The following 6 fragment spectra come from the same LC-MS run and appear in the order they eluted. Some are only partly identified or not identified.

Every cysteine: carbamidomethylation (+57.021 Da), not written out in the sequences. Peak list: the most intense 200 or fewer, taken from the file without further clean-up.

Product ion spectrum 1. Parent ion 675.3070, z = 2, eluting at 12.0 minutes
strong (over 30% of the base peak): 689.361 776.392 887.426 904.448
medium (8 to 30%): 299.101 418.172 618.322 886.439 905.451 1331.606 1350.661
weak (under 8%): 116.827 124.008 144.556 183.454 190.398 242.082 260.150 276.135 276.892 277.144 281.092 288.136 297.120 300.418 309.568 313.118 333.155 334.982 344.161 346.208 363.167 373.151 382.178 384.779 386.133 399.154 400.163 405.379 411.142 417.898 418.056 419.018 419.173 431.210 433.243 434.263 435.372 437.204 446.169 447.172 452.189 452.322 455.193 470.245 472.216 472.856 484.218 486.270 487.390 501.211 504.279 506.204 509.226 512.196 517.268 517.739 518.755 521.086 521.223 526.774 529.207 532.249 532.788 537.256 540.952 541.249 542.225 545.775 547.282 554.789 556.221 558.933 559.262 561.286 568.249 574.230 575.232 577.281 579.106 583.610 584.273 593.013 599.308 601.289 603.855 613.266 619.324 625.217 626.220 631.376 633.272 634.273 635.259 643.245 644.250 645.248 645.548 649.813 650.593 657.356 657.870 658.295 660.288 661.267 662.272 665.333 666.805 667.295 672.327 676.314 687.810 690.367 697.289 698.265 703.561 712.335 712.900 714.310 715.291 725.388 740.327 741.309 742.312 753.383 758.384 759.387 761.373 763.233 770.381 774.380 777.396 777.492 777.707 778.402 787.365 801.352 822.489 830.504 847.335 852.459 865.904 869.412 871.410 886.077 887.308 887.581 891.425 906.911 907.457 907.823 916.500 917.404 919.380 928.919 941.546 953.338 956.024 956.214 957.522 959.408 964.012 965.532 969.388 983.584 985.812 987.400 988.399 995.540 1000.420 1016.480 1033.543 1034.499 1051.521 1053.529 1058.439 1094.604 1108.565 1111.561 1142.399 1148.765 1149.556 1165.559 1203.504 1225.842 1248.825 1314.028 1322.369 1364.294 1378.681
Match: SD[Dehydrated]GGFQSANASAGAK [60%] / S[Dehydrated]DGGFQSANASAGAK [25%]
The site of the modification is ambiguous.
What each peak is for the first candidate: 346.208 [y4]; 433.243 [y5]; 504.279 [y6]; 618.322 [y7]; 689.361 [y8]; 776.392 [y9]; 904.448 [y10]; 1051.521 [y11]; 1165.559 [y13]; 242.082 [b3]; 299.101 [b4]; 446.169 [b5]; 574.230 [b6]; 661.267 [b7]; 1203.504 [b14]; 486.270 [y6-18]; 601.289 [y7-17]; 672.327 [y8-17]; 758.384 [y9-18]; 886.439 [y10-18]; 887.426 [y10-17]; 1034.499 [y11-17]; 545.775 [y12-18^2+]; 281.092 [b4-18]; 556.221 [b6-18]; 643.245 [b7-18]; 418.172 [a5]; 666.805 [parent-17^2+]; 276.135 [internal-FQ]; 333.155 [internal-GFQ]; 363.167 [internal-FQS]; 419.173 [a5 M+1]; 447.172 [b5 M+1]; 575.232 [b6 M+1]; 619.324 [y7 M+1]; 644.250 [b7-18 M+1]; 645.248 [b7-18 M+2]; 662.272 [b7 M+1]; 690.367 [y8 M+1]; 759.387 [y9-18 M+1]; 777.396 [y9 M+1]; 905.451 [y10 M+1]

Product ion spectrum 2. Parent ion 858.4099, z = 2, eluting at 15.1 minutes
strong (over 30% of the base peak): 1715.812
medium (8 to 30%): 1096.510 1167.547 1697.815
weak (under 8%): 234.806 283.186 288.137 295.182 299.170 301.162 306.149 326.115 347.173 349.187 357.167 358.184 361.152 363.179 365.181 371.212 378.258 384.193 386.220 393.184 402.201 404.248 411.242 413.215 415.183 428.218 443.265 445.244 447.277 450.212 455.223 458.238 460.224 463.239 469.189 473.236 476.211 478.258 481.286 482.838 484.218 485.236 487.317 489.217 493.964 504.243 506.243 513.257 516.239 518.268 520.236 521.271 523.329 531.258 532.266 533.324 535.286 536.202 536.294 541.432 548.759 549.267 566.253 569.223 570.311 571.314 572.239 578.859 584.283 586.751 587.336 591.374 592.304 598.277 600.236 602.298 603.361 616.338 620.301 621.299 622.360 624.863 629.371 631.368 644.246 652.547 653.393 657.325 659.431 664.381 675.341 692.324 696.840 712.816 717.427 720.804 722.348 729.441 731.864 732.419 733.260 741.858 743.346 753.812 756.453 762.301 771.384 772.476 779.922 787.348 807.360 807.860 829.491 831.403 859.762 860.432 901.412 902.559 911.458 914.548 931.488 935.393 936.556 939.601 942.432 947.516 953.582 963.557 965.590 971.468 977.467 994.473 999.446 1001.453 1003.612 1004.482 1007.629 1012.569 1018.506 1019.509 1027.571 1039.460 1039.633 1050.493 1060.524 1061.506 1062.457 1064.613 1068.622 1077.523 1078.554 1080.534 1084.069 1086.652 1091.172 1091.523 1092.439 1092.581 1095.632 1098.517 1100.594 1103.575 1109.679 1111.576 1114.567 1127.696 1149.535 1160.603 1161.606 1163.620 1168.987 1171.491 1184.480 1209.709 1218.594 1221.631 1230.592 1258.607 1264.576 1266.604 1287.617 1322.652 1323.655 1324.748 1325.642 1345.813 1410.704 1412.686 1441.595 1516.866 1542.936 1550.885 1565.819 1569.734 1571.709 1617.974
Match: FSASGVAPNYTYSHSK [90%]
Intensity explained: 61%
Residues whose order the peaks leave open: F1-A3, T11-Y12, H14-K16
What each peak is: 371.212 [y3]; 458.238 [y4]; 722.348 [y6]; 999.446 [y8]; 1096.510 [y9]; 548.759 [y9^2+]; 1167.547 [y10]; 584.283 [y10^2+]; 1266.604 [y11]; 1323.655 [y12]; 306.149 [b3]; 393.184 [b4]; 549.267 [b6]; 620.301 [b7]; 831.403 [b9]; 994.473 [b10]; 1149.535 [y10-18]; 696.840 [y13-18^2+]; 288.137 [b3-18]; 531.258 [b6-18]; 602.298 [b7-18]; 1077.523 [b11-18]; 365.181 [a4]; 521.271 [a6]; 1715.812 [parent]; 532.266 [b6-18 M+1]; 621.299 [b7 M+1]

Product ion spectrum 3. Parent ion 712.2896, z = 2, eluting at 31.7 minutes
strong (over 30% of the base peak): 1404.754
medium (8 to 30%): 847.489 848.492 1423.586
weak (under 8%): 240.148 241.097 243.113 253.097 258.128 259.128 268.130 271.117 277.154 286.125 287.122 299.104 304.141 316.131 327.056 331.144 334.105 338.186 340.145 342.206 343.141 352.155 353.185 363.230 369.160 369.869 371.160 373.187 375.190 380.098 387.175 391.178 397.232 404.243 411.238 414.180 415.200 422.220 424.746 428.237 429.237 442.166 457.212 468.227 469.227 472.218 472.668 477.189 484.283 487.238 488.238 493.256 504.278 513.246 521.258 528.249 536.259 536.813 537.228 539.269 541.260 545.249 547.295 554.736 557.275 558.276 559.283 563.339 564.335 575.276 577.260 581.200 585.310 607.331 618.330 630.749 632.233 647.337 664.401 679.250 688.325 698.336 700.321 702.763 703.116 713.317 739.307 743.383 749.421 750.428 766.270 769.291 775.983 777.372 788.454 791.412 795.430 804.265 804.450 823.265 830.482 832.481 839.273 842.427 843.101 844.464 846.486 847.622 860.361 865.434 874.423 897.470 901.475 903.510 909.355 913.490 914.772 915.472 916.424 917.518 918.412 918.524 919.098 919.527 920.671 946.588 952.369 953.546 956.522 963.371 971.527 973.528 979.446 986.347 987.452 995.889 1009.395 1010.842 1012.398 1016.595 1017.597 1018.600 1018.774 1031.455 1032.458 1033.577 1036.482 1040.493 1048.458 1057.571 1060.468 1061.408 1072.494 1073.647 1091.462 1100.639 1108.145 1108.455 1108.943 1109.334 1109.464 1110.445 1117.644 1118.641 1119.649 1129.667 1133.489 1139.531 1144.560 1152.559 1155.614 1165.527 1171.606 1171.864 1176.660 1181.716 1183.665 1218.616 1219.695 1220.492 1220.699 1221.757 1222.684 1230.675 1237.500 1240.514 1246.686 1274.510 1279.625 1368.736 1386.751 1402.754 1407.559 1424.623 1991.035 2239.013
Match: WEVGLCDCFTH [90%]
Intensity explained: 11%
Residues whose order the peaks leave open: C8-H11
What each peak is: 679.250 [y5]; 839.273 [y6]; 952.369 [y7]; 1009.395 [y8]; 1108.455 [y9]; 554.736 [y9^2+]; 1237.500 [y10]; 316.131 [b2]; 415.200 [b3]; 472.218 [b4]; 585.310 [b5]; 860.361 [b7]; 1423.586 [parent]; 1109.464 [y9 M+1]

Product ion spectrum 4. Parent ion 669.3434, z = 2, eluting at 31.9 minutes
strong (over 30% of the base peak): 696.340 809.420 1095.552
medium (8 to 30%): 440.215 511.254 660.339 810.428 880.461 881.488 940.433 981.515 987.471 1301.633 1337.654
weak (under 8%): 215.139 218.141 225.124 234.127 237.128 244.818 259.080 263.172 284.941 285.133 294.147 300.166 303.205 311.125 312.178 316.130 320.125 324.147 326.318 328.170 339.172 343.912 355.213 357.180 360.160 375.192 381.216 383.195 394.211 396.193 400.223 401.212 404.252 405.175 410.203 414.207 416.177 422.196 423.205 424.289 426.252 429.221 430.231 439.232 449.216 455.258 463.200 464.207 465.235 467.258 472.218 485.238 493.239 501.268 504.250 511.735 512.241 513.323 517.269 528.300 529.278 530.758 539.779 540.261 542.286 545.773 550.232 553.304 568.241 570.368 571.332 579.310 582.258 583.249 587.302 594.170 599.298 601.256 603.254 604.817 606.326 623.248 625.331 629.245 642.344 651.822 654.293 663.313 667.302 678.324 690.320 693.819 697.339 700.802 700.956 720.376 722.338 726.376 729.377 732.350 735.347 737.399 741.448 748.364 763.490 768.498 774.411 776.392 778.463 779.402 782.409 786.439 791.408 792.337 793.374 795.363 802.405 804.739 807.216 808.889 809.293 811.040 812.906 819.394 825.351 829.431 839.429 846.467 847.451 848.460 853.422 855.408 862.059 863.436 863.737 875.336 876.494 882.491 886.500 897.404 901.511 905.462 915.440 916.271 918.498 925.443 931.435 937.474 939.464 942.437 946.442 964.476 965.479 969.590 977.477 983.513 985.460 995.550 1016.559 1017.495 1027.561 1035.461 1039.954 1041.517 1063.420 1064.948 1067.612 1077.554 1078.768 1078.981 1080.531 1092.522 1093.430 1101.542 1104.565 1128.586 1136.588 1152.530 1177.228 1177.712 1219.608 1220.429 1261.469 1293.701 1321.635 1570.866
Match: EINTALPW[Dioxidation]FSK [85%]
Intensity explained: 53%
Residues whose order the peaks leave open: P7-W8, F9-K11
What each peak is: 381.216 [y3]; 696.340 [y5]; 809.420 [y6]; 880.461 [y7]; 981.515 [y8]; 1095.552 [y9]; 604.817 [y10^2+]; 357.180 [b3]; 642.344 [b6]; 582.258 [y4-17]; 678.324 [y5-18]; 791.408 [y6-18]; 863.436 [y7-17]; 964.476 [y8-17]; 1077.554 [y9-18]; 225.124 [b2-18]; 339.172 [b3-18]; 440.215 [b4-18]; 511.254 [b5-18]; 512.241 [b5-17]; 625.331 [b6-17]; 939.464 [b8-18]; 940.433 [b8-17]; 215.139 [a2]; 660.339 [parent-18^2+]; 316.130 [internal-PW[Dioxidation]]; 400.223 [internal-INTA]; 463.200 [internal-PW[Dioxidation]F]; 550.232 [internal-PW[Dioxidation]FS]; 697.339 [y5 M+1]; 810.428 [y6 M+1]; 965.479 [y8-17 M+1]

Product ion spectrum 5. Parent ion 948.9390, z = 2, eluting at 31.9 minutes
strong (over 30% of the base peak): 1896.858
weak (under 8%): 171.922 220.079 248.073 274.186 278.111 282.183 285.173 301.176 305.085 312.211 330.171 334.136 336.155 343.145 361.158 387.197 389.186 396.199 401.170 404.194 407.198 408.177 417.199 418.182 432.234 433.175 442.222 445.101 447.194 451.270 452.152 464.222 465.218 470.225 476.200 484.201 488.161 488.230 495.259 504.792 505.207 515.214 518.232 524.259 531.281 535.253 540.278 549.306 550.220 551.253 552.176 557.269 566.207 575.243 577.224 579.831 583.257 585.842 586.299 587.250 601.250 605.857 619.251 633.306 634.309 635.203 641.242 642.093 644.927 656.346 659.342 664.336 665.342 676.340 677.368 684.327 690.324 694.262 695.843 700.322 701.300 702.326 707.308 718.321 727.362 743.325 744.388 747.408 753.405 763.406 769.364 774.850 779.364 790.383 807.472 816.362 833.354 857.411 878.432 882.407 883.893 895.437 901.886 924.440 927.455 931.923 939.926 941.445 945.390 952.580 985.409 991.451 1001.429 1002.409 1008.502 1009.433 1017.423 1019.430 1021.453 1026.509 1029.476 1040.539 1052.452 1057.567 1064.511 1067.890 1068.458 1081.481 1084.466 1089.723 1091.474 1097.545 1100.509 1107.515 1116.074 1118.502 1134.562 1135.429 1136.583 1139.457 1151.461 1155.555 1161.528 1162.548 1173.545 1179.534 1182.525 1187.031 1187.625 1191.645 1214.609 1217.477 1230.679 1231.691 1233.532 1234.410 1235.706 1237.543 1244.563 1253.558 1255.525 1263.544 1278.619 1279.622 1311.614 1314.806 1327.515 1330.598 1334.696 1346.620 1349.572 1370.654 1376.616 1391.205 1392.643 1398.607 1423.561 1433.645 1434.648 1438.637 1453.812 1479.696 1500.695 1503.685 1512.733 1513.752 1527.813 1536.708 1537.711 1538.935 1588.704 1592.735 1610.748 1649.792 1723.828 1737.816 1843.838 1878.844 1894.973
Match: CSIGSNVDWVDLSGP[Oxidation]M[Oxidation]K [75%]
What each peak is: 407.198 [y3]; 464.222 [y4]; 551.253 [y5]; 664.336 [y6]; 779.364 [y7]; 878.432 [y8]; 1064.511 [y9]; 1179.534 [y10]; 1278.619 [y11]; 1392.643 [y12]; 1479.696 [y13]; 1536.708 [y14]; 1649.792 [y15]; 248.073 [b2]; 361.158 [b3]; 418.182 [b4]; 505.207 [b5]; 619.251 [b6]; 718.321 [b7]; 833.354 [b8]; 1019.430 [b9]; 1118.502 [b10]; 1233.532 [b11]; 1346.620 [b12]; 1433.645 [b13]; 389.186 [y3-18]; 447.194 [y4-17]; 1161.528 [y10-18]; 1214.609 [y11-64]; 343.145 [b3-18]; 601.250 [b6-18]; 701.300 [b7-17]; 1001.429 [b9-18]; 1002.409 [b9-17]; 220.079 [a2]; 690.324 [a7]; 939.926 [parent-18^2+]; 1896.858 [parent]; 665.342 [y6 M+1]; 1279.622 [y11 M+1]; 1434.648 [b13 M+1]; 1537.711 [y14 M+1]

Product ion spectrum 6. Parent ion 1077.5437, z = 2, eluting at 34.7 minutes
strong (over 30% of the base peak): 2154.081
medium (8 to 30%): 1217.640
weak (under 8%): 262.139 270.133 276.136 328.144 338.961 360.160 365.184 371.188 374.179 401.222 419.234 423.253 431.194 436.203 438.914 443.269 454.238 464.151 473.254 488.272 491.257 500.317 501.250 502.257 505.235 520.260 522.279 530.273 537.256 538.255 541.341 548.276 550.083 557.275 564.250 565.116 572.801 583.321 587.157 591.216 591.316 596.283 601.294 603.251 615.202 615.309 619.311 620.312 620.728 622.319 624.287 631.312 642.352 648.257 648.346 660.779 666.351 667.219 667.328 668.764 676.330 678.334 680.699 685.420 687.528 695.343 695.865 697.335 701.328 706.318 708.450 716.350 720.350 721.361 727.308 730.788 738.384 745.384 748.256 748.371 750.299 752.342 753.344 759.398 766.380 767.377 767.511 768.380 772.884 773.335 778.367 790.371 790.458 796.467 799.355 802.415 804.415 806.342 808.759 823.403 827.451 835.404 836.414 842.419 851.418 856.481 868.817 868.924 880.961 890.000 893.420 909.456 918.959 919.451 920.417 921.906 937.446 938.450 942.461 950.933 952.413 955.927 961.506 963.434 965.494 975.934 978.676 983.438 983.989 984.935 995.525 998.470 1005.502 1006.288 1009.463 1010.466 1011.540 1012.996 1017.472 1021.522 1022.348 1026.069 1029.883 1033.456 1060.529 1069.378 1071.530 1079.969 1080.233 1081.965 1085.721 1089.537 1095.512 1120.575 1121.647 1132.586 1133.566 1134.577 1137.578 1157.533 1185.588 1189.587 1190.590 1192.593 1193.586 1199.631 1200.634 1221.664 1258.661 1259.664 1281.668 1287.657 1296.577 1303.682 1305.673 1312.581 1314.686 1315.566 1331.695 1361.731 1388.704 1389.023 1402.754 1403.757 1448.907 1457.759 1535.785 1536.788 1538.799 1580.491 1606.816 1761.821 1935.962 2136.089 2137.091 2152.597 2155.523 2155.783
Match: FAVTEAFGNPVGIVQSTSSDK [99%]
Intensity explained: 76%
Residues whose order the peaks leave open: F1-A2, P10-V11, D20-K21
What each peak is: 262.139 [y2]; 436.203 [y4]; 537.256 [y5]; 624.287 [y6]; 752.342 [y7]; 851.418 [y8]; 1021.522 [y10]; 1217.640 [y12]; 1331.695 [y13]; 666.351 [y13^2+]; 1388.704 [y14]; 1535.785 [y15]; 1606.816 [y16]; 918.959 [y18^2+]; 1935.962 [y19]; 419.234 [b4]; 548.276 [b5]; 619.311 [b6]; 766.380 [b7]; 823.403 [b8]; 937.446 [b9]; 1133.566 [b11]; 1190.590 [b12]; 1303.682 [b13]; 1402.754 [b14]; 1199.631 [y12-18]; 401.222 [b4-18]; 601.294 [b6-18]; 748.371 [b7-18]; 920.417 [b9-17]; 1017.472 [b10-17]; 591.316 [a6]; 738.384 [a7]; 909.456 [a9]; 2154.081 [parent]; 276.136 [internal-AFG]; 538.255 [y5 M+1]; 620.312 [b6 M+1]; 753.344 [y7 M+1]; 767.377 [b7 M+1]; 768.380 [b7 M+2]; 938.450 [b9 M+1]; 1134.577 [b11 M+1]; 1200.634 [y12-18 M+1]; 1403.757 [b14 M+1]; 1536.788 [y15 M+1]

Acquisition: The sample was taken from Phytophthora nicotianae. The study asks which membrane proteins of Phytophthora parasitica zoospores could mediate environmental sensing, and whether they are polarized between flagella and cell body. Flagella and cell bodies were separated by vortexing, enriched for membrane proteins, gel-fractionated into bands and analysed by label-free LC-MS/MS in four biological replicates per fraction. Sample conditions: material: zoospore flagella membrane fraction; time: zoospore stage; medium: V8 liquid medium, then 2% water agar for 7 days, zoospores released in water; extract: membrane-enriched (Mem-PER), SDS-PAGE gel band in-gel tryptic digest. The enzyme used for digestion was trypsin. The instrument used was timsTOF Pro.